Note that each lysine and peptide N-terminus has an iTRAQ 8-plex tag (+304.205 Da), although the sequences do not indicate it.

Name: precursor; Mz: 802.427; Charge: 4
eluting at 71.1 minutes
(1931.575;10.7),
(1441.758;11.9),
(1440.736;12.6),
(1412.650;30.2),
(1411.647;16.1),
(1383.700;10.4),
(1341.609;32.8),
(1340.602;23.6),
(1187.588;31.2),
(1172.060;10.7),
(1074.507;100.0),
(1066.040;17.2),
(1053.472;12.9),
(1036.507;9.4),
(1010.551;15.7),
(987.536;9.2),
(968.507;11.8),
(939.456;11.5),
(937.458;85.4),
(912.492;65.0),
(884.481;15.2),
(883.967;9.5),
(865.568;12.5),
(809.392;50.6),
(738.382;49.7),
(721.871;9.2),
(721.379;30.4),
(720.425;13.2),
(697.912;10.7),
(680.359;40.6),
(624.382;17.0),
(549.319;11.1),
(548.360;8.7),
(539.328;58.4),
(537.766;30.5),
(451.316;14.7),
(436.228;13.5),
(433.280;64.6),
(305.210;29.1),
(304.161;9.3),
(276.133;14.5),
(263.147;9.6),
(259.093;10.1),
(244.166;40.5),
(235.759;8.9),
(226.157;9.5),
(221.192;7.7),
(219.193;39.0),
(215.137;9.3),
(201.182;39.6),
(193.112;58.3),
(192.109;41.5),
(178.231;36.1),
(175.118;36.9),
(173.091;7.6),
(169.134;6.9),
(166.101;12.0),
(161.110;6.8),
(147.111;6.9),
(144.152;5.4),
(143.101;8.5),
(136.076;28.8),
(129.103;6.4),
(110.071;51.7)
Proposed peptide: QKPDGIFQEDGPVIHQEMIGGFR, 0.99
Molecular formula: C129[13C]14H224N38[15N]2O41S | Intensity explained: 50% | Bond coverage: 15 of 22 | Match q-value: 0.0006 | Order not shown by the fragments: P3-D4, G5-I6, Q8-D10, P12-V13, G20-F22
Fragment ions: Imm-H at 110.071, y(1) at 175.118, int(FQ) at 276.133, whole tag at 305.210, b(1) at 433.280, y(4) at 436.228, y(9)(2+) at 537.766, b(4)(2+) at 539.328, y(5) at 549.319, b(6)(2+) at 624.382, y(6) at 680.359, b(7)(2+) at 697.912, y(7) at 809.392, b(2) at 865.568, b(10)(2+) at 883.967, b(11)(2+) at 912.492, y(8) at 937.458, b(13)(2+) at 1010.551, y(9) at 1074.507, y(10) at 1187.588, y(12) at 1383.700, y(13) at 1440.736

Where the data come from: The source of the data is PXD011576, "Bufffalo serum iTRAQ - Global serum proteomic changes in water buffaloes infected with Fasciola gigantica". The sample was obtained from Bos taurus. The study examines how infection with the liver fluke Fasciola gigantica changes the serum proteome of water buffaloes, in search of diagnostic biomarkers. Infected and mock-infected buffaloes were sampled at 3, 42 and 70 days post-infection, and pooled serum samples were compared by iTRAQ 8-plex labelling. Selected proteins were then validated by PRM. Experimental condition: material: serum; extract: abundant protein depletion (ProteoMiner), tryptic peptides. Enzyme: trypsin. Setup: LTQ Orbitrap, HCD.